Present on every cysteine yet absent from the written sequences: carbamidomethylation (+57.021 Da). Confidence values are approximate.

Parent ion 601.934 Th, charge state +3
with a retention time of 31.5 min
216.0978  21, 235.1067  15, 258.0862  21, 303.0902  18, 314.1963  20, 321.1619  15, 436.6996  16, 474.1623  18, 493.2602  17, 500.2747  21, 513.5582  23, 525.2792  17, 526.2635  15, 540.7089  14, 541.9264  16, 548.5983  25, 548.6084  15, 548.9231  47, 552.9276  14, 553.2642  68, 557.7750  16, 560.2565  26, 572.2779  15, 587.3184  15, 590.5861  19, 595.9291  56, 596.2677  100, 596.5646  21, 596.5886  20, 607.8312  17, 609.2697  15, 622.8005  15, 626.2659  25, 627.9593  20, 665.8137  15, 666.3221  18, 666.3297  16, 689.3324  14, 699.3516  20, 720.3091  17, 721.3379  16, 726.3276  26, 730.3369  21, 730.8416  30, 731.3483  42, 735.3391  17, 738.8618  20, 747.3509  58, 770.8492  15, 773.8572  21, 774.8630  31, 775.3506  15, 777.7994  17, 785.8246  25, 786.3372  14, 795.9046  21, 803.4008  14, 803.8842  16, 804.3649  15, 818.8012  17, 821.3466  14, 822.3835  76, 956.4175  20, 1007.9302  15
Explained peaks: 553.26 y5; 609.27 y10^2+; 665.81 y11^2+; 730.34 y12^2+; 773.86 y13^2+; 822.38 y14^2+; 258.09 b2; 474.16 b4; 436.70 b7^2+; 626.27 b10^2+; 785.82 b13^2+; 721.34 y12-H2O^2+; 726.33 b6-NH3; 956.42 b8-NH3; 595.93 parent-H2O^3+; 596.27 parent-H2O^3+ isotope; 730.84 y12^2+ isotope; 731.35 y12^2+ 2nd isotope
Shortlist:
- CPSEIRETYDFGDSK	99%
Modifications: only the fixed ones
Elemental formula: C76H114N20O29S
Matched intensity: 41%
Cleavages seen: 8 of 14
Protein match: pyruvate synthase (NEF87_002291, A0ABY6HTW7)
Position in protein: 101-115
Taxon: Candidatus Lokiarchaeum
Measured neutral mass: 1802.780 Da
Order not shown by the fragments: R6-E7, T8-D10, F11-D13, S14-K15

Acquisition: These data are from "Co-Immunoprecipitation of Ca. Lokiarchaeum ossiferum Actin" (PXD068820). The sample was prepared from Candidatus Lokiarchaeum ossiferum. Experimental condition: material: formaldehyde-crosslinked cell lysate; treatment: IgG beads (control); extract: immunoprecipitation, on-bead digest. Proteins were cut into peptides with trypsin. Note that the instrument was timsTOF HT.